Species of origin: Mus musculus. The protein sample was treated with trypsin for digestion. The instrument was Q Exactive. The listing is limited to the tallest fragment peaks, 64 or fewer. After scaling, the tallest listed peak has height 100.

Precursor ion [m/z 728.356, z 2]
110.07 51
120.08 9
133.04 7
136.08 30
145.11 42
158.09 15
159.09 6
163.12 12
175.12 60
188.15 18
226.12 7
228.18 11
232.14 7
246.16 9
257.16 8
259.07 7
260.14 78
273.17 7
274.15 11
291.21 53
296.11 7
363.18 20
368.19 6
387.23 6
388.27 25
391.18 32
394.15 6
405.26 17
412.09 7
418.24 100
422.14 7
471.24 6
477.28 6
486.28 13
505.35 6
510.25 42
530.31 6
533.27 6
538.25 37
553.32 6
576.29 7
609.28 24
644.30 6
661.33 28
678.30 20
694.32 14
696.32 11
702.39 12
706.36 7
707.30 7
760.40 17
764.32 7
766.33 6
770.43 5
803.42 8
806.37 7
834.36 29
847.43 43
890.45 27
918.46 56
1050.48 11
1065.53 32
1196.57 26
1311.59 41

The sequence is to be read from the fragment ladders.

Precursor m/z = 728.356, charge = 2+, neutral mass = 1454.697 Da.

y-ion ladder, read starting at the C-terminus, from H2O plus a proton (19.018):
y1 175.12: +156.10 = R
y 418.24: +243.12 = a gap consistent with G + W, or R + S
y 533.27: +115.03 = D
y 661.33: +128.06 = a gap consistent with Q, or A + G
y 760.40: +99.07 = V
y 847.43: +87.03 = S
y 918.46: +71.03 = A
y 1065.53: +147.07 = F
y 1196.57: +131.04 = M
MH+ - last y ion: 259.13 = D with the terminal +144.10

b series, N-terminal end first, starting from the mass of a proton (1.007):
b1 260.14: +259.13 = D with the terminal +144.10
b2 391.18: +131.04 = M
b3 538.25: +147.07 = F
b4 609.28: +71.03 = A
b5 696.32: +87.04 = S

That gives [iTRAQ4plex]-DMFASV[128.06 Da]D[243.12 Da]R; these steps do not settle the rest.

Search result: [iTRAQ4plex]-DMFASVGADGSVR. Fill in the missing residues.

Gap 128.06 -> GA (128.059)
Gap 243.12 -> GSV (243.122)
Calculated mass 1454.695 Da; observed 1454.697 Da.

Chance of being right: 99%
Ion assignments: y1 (175.12), y4 (418.24), y5 (533.27), y7 (661.33), y8 (760.40), y9 (847.43), y10 (918.46), y11 (1065.53), y12 (1196.57), b1 (260.14), b2 (391.18), b3 (538.25), b4 (609.28), b5 (696.32), y1-NH3 (158.09), y2-NH3 (257.16), y7-NH3 (644.30), b5-H2O (678.30), a1 (232.14), a2 (363.18), a3 (510.25), Imm-F (120.08), intact tag (145.11)